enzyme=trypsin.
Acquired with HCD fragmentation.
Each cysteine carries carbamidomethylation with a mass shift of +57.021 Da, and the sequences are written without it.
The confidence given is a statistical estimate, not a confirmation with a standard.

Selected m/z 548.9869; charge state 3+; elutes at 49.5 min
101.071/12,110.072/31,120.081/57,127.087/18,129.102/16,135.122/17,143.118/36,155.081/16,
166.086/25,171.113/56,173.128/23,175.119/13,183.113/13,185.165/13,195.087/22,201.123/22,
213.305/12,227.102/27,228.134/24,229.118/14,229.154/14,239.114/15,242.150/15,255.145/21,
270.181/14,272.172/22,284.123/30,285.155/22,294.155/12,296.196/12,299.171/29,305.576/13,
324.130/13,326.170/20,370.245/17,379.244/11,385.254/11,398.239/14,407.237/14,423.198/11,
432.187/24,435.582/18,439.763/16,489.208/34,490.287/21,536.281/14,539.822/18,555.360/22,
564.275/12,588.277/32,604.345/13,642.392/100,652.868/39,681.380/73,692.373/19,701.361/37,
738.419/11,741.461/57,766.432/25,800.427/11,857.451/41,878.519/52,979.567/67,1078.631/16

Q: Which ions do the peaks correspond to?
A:
175.119,y(1) +R
272.172,y(2) +P
385.254,y(3) +L
555.360,y(5) +GL
642.392,y(6) +S
741.461,y(7) +V
878.519,y(8) +H
439.763,y(8)(2+)
979.567,y(9) +T
490.287,y(9)(2+)
1078.631,y(10) +V
539.822,y(10)(2+)
604.345,y(11)(2+) +E
652.868,y(12)(2+) +P
681.380,y(13)(2+) +G
766.432,y(15)(2+) +GL
171.113,b(2) +LG
255.145,y(2)-NH3
143.118,a(2)
127.087,int. GP-CO
155.081,int. GP
173.128,int. VT-CO
183.113,int. VT-H2O
201.123,int. VT
227.102,int. PE
228.134,int. GLG
229.118,int. EV
239.114,int. TH
284.123,int. GPE
326.170,int. PEV
564.275,int. PEVTH
110.072,imm H

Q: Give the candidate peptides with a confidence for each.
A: LGLGPEVTHVSGLLPR
Assignment confidence: secure

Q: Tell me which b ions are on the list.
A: b2.